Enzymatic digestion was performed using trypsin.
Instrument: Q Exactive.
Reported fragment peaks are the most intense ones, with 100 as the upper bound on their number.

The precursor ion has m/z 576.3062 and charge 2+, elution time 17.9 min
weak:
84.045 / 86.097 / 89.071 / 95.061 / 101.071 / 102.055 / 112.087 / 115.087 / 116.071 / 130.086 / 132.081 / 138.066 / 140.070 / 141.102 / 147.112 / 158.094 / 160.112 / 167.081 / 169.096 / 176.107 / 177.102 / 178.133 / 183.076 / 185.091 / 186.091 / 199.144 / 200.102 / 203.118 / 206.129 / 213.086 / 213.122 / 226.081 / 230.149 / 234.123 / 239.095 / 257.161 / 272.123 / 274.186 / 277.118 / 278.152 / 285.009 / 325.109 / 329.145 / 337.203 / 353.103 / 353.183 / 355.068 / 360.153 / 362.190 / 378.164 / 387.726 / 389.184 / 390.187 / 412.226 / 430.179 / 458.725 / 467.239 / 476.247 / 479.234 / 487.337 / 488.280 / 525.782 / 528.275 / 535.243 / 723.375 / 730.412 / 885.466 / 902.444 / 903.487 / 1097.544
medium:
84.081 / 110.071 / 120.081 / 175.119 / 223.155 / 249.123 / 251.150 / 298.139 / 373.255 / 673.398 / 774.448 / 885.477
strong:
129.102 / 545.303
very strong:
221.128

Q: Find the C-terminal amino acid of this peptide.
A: The residue is arginine (R).

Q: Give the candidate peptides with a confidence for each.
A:
1. TFETKGDVVR | high, 99%

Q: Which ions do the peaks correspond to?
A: a2 221.128 | y5 545.303 | y3 373.255 | y1 175.119 | immonium F 120.081 | b2 249.123 | immonium K-NH3 84.081 | y7 774.448 | y8-H2O 885.477 | y6 673.398 | y8 903.487 | immonium E-H2O 84.045 | y1-NH3 158.094 | TK internal 230.149 | y6++ 337.203 | y2 274.186 | b3 378.164 | y4 488.280 | y7++ 387.726 | y2-NH3 257.161 | FE internal 277.118 | immonium E 102.055 | y9++ 525.782 | GDV internal 272.123 | b3-H2O 360.153 | immonium R-NH3 112.087 | y5-NH3 528.275 | VV internal 199.144

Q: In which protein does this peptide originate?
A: Putative tRNA binding domain protein (BG04_1817, A0A0B6ATY1), residues 27 to 36.

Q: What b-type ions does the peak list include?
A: b2 and b3.